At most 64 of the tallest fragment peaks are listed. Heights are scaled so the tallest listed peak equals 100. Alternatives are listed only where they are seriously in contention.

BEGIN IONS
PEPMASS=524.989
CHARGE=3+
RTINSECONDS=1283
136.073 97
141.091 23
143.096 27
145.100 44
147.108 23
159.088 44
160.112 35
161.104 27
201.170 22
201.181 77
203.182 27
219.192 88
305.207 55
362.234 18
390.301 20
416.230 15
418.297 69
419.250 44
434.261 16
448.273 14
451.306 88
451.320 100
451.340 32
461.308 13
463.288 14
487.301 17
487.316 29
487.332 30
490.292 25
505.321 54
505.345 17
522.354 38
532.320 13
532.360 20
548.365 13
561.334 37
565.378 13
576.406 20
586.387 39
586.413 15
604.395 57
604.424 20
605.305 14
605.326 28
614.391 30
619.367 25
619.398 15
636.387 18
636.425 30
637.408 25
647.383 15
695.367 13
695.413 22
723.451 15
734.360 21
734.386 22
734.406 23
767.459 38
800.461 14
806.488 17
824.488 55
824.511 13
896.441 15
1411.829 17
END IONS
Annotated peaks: 451.320: y1 +K(+304.21), 522.354: y2 +A, 636.387: y3 +N, 806.488: y5 +GL, 418.297: b1 +(+304.21)-I, 505.321: b2 +S, 604.395: b3 +V, 767.459: b4 +Y, 824.488: b5 +G, 619.367: y3-NH3, 487.316: b2-H2O, 586.387: b3-H2O, 390.301: a1, 576.406: a3
Suggested sequence: (+304.21)-ISVYGLNAK(+304.21), probability 99%
Monoisotopic mass: 1571.9497 Da; Bond coverage: 8 of 8

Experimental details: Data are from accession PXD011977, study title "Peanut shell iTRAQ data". The sample comes from Arachis hypogaea. Recorded for this sample: run type: fraction series; material: shell; extract: high-pH reversed-phase peptide fraction; itraq channels: mixed treatment conditions. Digest: trypsin. Note that the instrument was TripleTOF 5600.